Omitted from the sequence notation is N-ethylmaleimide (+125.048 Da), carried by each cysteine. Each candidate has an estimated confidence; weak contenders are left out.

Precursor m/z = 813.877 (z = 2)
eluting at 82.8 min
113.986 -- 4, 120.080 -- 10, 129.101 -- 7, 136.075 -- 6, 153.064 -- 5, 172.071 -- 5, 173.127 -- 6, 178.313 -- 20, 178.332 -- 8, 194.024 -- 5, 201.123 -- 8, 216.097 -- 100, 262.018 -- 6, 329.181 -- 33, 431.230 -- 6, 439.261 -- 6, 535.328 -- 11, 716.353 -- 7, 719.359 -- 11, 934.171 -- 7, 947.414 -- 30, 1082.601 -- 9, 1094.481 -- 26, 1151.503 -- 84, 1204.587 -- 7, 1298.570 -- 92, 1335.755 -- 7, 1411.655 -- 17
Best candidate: TNIFGFCASDDLAK (highly likely, 90%)
Monoisotopic mass: 1625.7396 Da | Matched intensity: 77% | Cleavages seen: 6 of 13 | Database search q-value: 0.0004 | Precursor neutral mass: 1625.739 Da
Peak annotations: y7 = 719.359; y8 = 947.414; y9 = 1094.481; y10 = 1151.503; y11 = 1298.570; y12 = 1411.655; b2 = 216.097; b3 = 329.181; y1-H2O = 129.101; y2-NH3 = 201.123; imm. F = 120.080

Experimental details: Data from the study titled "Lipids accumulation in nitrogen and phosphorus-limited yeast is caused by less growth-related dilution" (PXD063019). The study's record names Yarrowia lipolytica and Rhodotorula toruloides. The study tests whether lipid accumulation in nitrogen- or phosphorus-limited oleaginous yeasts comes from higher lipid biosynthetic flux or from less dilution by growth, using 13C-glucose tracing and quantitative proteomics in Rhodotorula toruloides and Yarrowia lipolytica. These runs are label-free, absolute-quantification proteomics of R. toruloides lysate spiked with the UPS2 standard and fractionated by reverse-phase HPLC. The sample: strain: IFO0880; material: cells; method: label-free data-dependent acquisition, Orbitrap Fusion Lumos. Digestion enzyme: trypsin. The data were collected using HCD fragmentation.